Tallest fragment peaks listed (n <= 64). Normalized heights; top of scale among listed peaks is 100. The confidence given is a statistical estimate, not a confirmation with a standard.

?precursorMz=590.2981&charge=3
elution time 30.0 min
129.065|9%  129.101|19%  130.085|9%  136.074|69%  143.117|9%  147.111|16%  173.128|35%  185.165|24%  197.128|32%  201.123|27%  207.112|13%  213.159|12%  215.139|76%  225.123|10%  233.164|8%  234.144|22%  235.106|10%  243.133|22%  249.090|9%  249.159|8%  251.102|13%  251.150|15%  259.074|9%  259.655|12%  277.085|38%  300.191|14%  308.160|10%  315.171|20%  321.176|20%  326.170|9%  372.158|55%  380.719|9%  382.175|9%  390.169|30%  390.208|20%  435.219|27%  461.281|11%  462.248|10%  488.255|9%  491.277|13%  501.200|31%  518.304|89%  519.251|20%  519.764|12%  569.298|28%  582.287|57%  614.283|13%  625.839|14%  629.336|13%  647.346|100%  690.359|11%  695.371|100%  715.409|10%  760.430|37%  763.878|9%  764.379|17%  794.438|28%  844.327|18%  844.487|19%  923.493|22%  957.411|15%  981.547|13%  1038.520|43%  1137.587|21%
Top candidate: EIM[+15.9949]ELVDYLEGGTRK (99%)
Mods: oxidation on M3 | Monoisotopic mass: 1767.8713 Da | Matched intensity: 59% | Source protein: Uncharacterized protein (Cthe_1101, A3DEF4) | Protein positions: 145-159 | Species: Acetivibrio thermocellus | Stretches of unproven order: E1-I2, G12-R14
Explained peaks: [(129.101, "y1-18"), (130.085, "y1-17"), (136.074, "Y immonium"), (147.111, "y1"), (185.165, "int. LV-28"), (213.159, "int. LV"), (215.139, "a2"), (225.123, "b2-18"), (243.133, "b2"), (249.090, "int. M[+15.9949]E-28"), (259.074, "int. M[+15.9949]E-18"), (259.655, "y5^2"), (277.085, "int. M[+15.9949]E"), (315.171, "y6-18^2"), (326.170, "b3-64"), (372.158, "b3-18"), (380.719, "y7^2"), (390.169, "b3"), (461.281, "y4"), (462.248, "y8^2"), (501.200, "b4-18"), (518.304, "y5"), (519.764, "y9^2"), (569.298, "y10^2"), (614.283, "b5-18"), (625.839, "y11^2"), (629.336, "y6-18"), (647.346, "y6"), (690.359, "y12^2"), (760.430, "y7"), (763.878, "y13^2"), (923.493, "y8"), (1038.520, "y9"), (1137.587, "y10")]

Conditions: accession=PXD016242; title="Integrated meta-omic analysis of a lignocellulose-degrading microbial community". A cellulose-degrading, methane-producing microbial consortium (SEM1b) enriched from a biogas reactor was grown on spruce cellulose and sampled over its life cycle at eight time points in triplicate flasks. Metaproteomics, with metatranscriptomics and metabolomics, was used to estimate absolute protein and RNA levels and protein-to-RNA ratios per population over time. Sample details: organism: SEM1b microbial consortium (Ruminiclostridium thermocellum, Coprothermobacter proteolyticus, Methanothermobacter thermautotrophicus and others); material: cells from culture; medium: spruce cellulose medium; time: 18 h. Protein cleavage by trypsin. Setup: Q Exactive, HCD.